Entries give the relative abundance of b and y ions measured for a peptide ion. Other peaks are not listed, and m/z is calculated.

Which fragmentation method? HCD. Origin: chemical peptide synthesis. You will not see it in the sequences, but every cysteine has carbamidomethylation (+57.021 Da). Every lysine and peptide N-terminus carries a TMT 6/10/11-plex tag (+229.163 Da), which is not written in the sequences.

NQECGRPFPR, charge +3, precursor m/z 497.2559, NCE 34
175.119: 27 "y1", 258.650: 18 "y4++", 272.172: 12 "y2", 336.701: 2 "y5++", 344.213: 12 "b1",
365.211: 6 "y6++", 419.240: 6 "y3", 445.227: 68 "y7++", 472.272: 29 "b2", 487.737: 72 "b6++",
509.748: 4 "y8++", 516.293: 100 "y4", 536.264: 3 "b7++", 573.777: 10 "y9++", 601.314: 48 "b3",
609.798: 53 "b8++", 658.324: 20 "b9++", 761.345: 5 "b4"

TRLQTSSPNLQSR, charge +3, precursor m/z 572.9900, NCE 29
175.119: 56 "y1", 244.163: 22 "b2++", 262.151: 15 "y2", 300.705: 10 "b3++", 357.698: 83 "y6++",
364.734: 18 "b4++", 390.210: 12 "y3", 401.214: 9 "y7++", 415.258: 11 "b5++", 458.774: 29 "b6++",
495.254: 3 "y9++", 502.290: 100 "b7++", 503.294: 16 "y4", 550.817: 3 "b8++", 600.403: 7 "b3",
607.838: 98 "b9++", 617.337: 12 "y5", 664.380: 47 "b10++", 714.389: 56 "y6", 728.409: 47 "b11++",
771.925: 31 "b12++", 801.421: 24 "y7", 888.453: 16 "y8", 989.501: 10 "y9", 1117.560: 4 "y10"

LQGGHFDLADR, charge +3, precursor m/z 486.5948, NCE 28
175.119: 35 "y1", 290.146: 2 "y2", 343.254: 4 "b1", 361.183: 13 "y3", 361.711: 100 "b5++",
368.685: 3 "y6++", 435.245: 16 "b6++", 437.214: 22 "y7++", 465.725: 3 "y8++", 471.313: 5 "b2",
474.267: 40 "y4", 492.759: 68 "b7++", 494.236: 3 "y9++", 528.334: 8 "b3", 549.301: 10 "b8++",
558.265: 2 "y10++", 584.819: 5 "b9++", 585.356: 61 "b4", 589.294: 58 "y5", 642.333: 16 "b10++",
722.415: 11 "b5", 736.362: 51 "y6", 873.421: 1 "y7", 987.464: 1 "y9"